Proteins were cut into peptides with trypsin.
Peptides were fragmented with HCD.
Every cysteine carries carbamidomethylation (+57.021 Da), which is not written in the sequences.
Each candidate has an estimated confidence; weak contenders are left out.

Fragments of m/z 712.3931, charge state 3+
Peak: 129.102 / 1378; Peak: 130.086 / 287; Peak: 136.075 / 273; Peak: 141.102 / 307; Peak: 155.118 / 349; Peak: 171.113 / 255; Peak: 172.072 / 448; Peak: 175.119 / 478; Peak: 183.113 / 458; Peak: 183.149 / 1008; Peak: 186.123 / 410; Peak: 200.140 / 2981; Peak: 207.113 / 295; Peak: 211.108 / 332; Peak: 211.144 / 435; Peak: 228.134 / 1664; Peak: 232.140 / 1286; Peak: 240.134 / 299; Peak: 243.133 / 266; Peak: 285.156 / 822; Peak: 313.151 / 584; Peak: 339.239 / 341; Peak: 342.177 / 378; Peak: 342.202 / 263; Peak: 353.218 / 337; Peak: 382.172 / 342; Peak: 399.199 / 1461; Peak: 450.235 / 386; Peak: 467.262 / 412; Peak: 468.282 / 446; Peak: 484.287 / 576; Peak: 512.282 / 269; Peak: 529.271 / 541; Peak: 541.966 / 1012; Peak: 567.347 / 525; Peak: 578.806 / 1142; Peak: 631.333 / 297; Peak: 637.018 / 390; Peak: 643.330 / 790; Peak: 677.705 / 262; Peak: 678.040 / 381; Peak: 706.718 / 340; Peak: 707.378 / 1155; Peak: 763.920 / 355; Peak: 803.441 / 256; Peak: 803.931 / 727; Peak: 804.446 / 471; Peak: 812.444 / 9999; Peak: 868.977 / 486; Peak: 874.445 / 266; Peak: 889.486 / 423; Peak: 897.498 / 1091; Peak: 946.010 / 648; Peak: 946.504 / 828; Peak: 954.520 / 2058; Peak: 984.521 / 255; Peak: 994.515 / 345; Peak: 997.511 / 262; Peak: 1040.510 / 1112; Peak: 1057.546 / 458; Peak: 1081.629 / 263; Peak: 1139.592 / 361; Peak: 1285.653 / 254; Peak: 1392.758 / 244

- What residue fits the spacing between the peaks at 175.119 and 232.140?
  Between the peaks lies a gap of 57.021, matching glycine (G), for which the residue mass is 57.021.

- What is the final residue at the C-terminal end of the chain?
  That is arginine (R).

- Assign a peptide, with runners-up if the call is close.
  NLNGLPIKEVPSLERNEGR (99%)

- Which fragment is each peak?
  {"175.119": "y1", "232.140": "y2", "631.333": "y5", "1057.546": "y9", "529.271": "y9++", "578.806": "y10++", "1285.653": "y11", "643.330": "y11++", "707.378": "y12++", "763.920": "y13++", "812.444": "y14++", "897.498": "y16++", "954.520": "y17++", "228.134": "b2", "342.177": "b3", "399.199": "b4", "512.282": "b5", "1040.510": "y9-NH3", "1139.592": "y10-NH3", "803.441": "y14-H2O++", "803.931": "y14-NH3++", "946.010": "y17-NH3++", "211.108": "b2-NH3", "382.172": "b4-NH3", "200.140": "a2", "484.287": "a5", "706.718": "p-NH3+++", "171.113": "internal GL", "172.072": "internal NG", "183.149": "internal LP-CO", "211.144": "internal LP", "243.133": "internal LE", "285.156": "internal LNG", "339.239": "internal PIK", "468.282": "internal PIKE", "567.347": "internal PIKEV", "946.504": "y17-NH3++ isotope"}